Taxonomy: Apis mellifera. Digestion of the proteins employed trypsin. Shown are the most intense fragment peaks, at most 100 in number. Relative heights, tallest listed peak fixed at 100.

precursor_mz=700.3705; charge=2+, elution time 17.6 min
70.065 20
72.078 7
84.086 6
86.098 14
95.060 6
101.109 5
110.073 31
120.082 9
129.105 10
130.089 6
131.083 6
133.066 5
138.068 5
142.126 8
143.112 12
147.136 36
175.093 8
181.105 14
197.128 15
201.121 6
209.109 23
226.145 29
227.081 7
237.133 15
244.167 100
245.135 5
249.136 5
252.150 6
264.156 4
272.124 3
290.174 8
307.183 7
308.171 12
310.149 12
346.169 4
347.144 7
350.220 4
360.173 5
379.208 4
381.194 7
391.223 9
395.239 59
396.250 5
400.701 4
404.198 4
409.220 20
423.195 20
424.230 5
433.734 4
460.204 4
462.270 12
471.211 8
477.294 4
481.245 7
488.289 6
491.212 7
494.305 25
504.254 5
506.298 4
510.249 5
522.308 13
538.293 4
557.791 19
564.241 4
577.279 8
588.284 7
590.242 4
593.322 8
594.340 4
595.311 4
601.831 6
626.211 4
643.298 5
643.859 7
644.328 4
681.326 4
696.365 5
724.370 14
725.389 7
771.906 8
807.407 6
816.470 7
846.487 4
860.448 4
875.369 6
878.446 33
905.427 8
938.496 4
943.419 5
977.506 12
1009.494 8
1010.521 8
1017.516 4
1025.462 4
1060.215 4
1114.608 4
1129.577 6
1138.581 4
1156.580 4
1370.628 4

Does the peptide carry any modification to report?
No reportable modification.

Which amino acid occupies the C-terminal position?
Residue: lysine (K).

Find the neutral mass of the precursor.
Subtract 1.00728 from the m/z and multiply the result by 2: 1398.726 Da.

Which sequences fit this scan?
1. ITAHVAMVDAFPK - very strong

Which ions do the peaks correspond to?
244.167	y2
391.223	y3
462.270	y4
577.279	y5
807.407	y7
404.198	y7 2+
878.446	y8
977.506	y9
1114.608	y10
557.791	y10 2+
522.308	b5
593.322	b6
724.370	b7
938.496	b9
1009.494	b10
1156.580	b11
129.105	y1-H2O
130.089	y1-NH3
860.448	y8-H2O
197.128	b2-H2O
1138.581	b11-H2O
494.305	a5
308.171	int AHV
310.149	int TAH
379.208	int AHVA
409.220	int TAHV
70.065	immonium P
72.078	immonium V
86.098	immonium L/I
101.109	immonium K
110.073	immonium H
120.082	immonium F

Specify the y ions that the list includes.
y2, y3, y4, y5, y7, y8, y9 and y10.

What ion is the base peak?
m/z 244.167, ion y2, the last 2 residues (PK), charge 1+.

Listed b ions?
b5, b6, b7, b9, b10 and b11.

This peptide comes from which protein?
L-lactate dehydrogenase (LOC411187, A0A7M7MKW7), residues 126 to 138.